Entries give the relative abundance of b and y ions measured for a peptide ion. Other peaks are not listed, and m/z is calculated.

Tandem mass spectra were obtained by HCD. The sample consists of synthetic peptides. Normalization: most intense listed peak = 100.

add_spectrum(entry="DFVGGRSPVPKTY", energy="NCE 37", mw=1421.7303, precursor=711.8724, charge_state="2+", peaks={182.0812: (21, "y(1)"), 263.1026: (50, "b(2)"), 283.1288: (29, "y(2)"), 362.1711: (6, "b(3)"), 411.2238: (13, "y(3)"), 419.1925: (3, "b(4)"), 508.2766: (27, "y(4)"), 531.2905: (4, "y(10)++"), 621.3355: (14, "b(12)++"), 632.3151: (16, "b(6)"), 719.3471: (11, "b(7)"), 816.3999: (7, "b(8)"), 915.4683: (100, "b(9)"), 1004.5524: (1, "y(9)"), 1061.5739: (23, "y(10)"), 1140.6160: (11, "b(11)"), 1160.6422: (9, "y(11)")})

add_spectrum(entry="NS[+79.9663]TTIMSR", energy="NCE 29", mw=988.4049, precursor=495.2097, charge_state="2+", peaks={175.1190: (15, "y(1)"), 262.1510: (28, "y(2)"), 282.0486: (12, "b(2)"), 304.1653: (3, "y(5)++"), 393.1915: (79, "y(3)"), 506.2755: (70, "y(4)"), 607.3232: (100, "y(5)"), 708.3709: (42, "y(6)"), 875.3693: (5, "y(7)")})

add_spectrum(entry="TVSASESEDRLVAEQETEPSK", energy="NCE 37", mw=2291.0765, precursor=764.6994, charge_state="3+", peaks={147.1128: (16, "y(1)"), 201.1234: (37, "b(2)"), 234.1448: (26, "y(2)"), 288.1554: (6, "b(3)"), 331.1976: (100, "y(3)"), 460.2402: (6, "y(4)"), 561.2878: (9, "y(5)"), 690.3304: (4, "y(6)"), 693.8648: (4, "y(12)++"), 751.3783: (3, "y(13)++"), 818.3890: (3, "y(7)"), 859.4156: (4, "y(15)++"), 923.9369: (3, "y(16)++"), 947.4316: (4, "y(8)"), 967.4529: (6, "y(17)++"), 1002.9714: (2, "y(18)++"), 1018.4688: (7, "y(9)"), 1046.4874: (20, "y(19)++"), 1117.5371: (4, "y(10)"), 1230.6212: (1, "y(11)")})

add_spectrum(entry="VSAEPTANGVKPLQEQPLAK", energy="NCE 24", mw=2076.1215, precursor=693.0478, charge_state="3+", peaks={187.1077: (10, "b(2)"), 258.1448: (4, "b(3)"), 387.1874: (15, "b(4)"), 428.2867: (2, "y(4)"), 512.2953: (2, "y(9)++"), 576.3428: (1, "y(10)++"), 654.3877: (2, "y(12)++"), 711.4092: (4, "y(13)++"), 746.9277: (2, "y(14)++"), 797.4516: (3, "y(15)++"), 845.9780: (100, "y(16)++"), 910.4993: (11, "y(17)++"), 946.0178: (28, "y(18)++"), 989.5338: (18, "y(19)++"), 1023.5833: (4, "y(9)")})

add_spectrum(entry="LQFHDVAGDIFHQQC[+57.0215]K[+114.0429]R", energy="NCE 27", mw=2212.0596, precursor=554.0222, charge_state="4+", peaks={175.1190: (4, "y(1)"), 242.1499: (20, "b(2)"), 263.6423: (1, "b(4)++"), 321.1557: (19, "b(5)++"), 353.1767: (1, "y(4)++"), 370.6899: (9, "b(6)++"), 406.2085: (5, "b(7)++"), 410.8769: (2, "y(8)+++"), 417.2060: (1, "y(5)++"), 417.2568: (2, "y(2)"), 449.2192: (2, "y(9)+++"), 468.2263: (3, "y(10)+++"), 485.7354: (14, "y(6)++"), 491.9054: (3, "y(11)+++"), 492.2327: (7, "b(9)++"), 526.2772: (3, "b(4)"), 559.2697: (26, "y(7)++"), 577.2875: (5, "y(3)"), 608.9568: (32, "y(14)+++"), 615.8116: (23, "y(8)++"), 641.3042: (21, "b(5)"), 657.9796: (99, "y(15)+++"), 673.3251: (22, "y(9)++"), 680.3232: (2, "b(16)+++"), 690.8384: (1, "b(12)++"), 700.6658: (45, "y(16)+++"), 701.8359: (100, "y(10)++"), 705.3461: (10, "y(4)"), 737.3544: (89, "y(11)++"), 740.3726: (14, "b(6)"), 786.8886: (18, "y(12)++"), 811.4097: (4, "b(7)"), 833.4047: (11, "y(5)"), 844.4021: (36, "y(13)++"), 868.4312: (1, "b(8)"), 912.9316: (6, "y(14)++"), 970.4636: (5, "y(6)"), 983.4581: (5, "b(9)"), 1117.5320: (2, "y(7)")})

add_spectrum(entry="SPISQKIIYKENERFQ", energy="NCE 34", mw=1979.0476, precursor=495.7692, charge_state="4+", peaks={147.0764: (44, "y(1)"), 185.0921: (46, "b(2)"), 294.1448: (9, "y(2)"), 298.1761: (25, "b(3)"), 377.7265: (2, "b(7)++"), 385.2082: (7, "b(4)"), 411.6907: (2, "y(6)++"), 447.2383: (2, "y(10)+++"), 450.2459: (22, "y(3)"), 475.7382: (74, "y(7)++"), 489.9367: (5, "y(11)+++"), 513.2667: (7, "b(5)"), 557.2698: (100, "y(8)++"), 561.6335: (52, "y(13)+++"), 579.2885: (21, "y(4)"), 599.3282: (37, "y(14)+++"), 613.8118: (97, "y(9)++"), 631.6791: (13, "y(15)+++"), 641.3617: (10, "b(6)"), 670.3539: (53, "y(10)++"), 693.3315: (57, "y(5)"), 734.4014: (43, "y(11)++"), 754.4457: (3, "b(7)"), 798.4307: (8, "y(12)++"), 822.3741: (89, "y(6)"), 841.9467: (45, "y(13)++"), 898.4887: (8, "y(14)++"), 950.4690: (48, "y(7)"), 1113.5323: (37, "y(8)"), 1226.6165: (18, "y(9)"), 1339.7004: (6, "y(10)"), 1467.7954: (2, "y(11)")})

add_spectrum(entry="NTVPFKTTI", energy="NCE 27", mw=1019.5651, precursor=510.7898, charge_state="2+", peaks={132.1019: (3, "y(1)"), 216.0979: (35, "b(2)"), 233.1496: (2, "y(2)"), 315.1663: (13, "b(3)"), 353.7103: (14, "y(6)++"), 403.2445: (3, "y(7)++"), 462.2922: (8, "y(4)"), 609.3607: (3, "y(5)"), 706.4134: (100, "y(6)"), 805.4818: (15, "y(7)"), 889.4778: (2, "b(8)")})

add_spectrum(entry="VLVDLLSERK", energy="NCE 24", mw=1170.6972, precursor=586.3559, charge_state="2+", peaks={147.1128: (9, "y(1)"), 213.1598: (90, "b(2)"), 303.2139: (15, "y(2)"), 312.2282: (14, "b(3)"), 373.2320: (5, "y(6)++"), 427.2551: (26, "b(4)"), 430.7455: (9, "y(7)++"), 432.2565: (8, "y(3)"), 480.2797: (100, "y(8)++"), 513.3031: (3, "b(9)++"), 519.2885: (44, "y(4)"), 536.8217: (43, "y(9)++"), 540.3392: (17, "b(5)"), 632.3726: (45, "y(5)"), 653.4232: (7, "b(6)"), 740.4553: (1, "b(7)"), 745.4567: (30, "y(6)"), 860.4836: (64, "y(7)"), 869.4979: (2, "b(8)"), 959.5520: (73, "y(8)"), 1025.5990: (6, "b(9)"), 1072.6361: (4, "y(9)")})

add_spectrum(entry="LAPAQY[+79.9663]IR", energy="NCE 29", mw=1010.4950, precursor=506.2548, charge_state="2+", peaks={175.1190: (1, "y(1)"), 185.1284: (4, "b(2)"), 414.1942: (100, "y(6)++"), 449.7128: (4, "y(7)++"), 531.2327: (4, "y(3)"), 659.2913: (12, "y(4)"), 730.3284: (16, "y(5)"), 827.3811: (21, "y(6)")})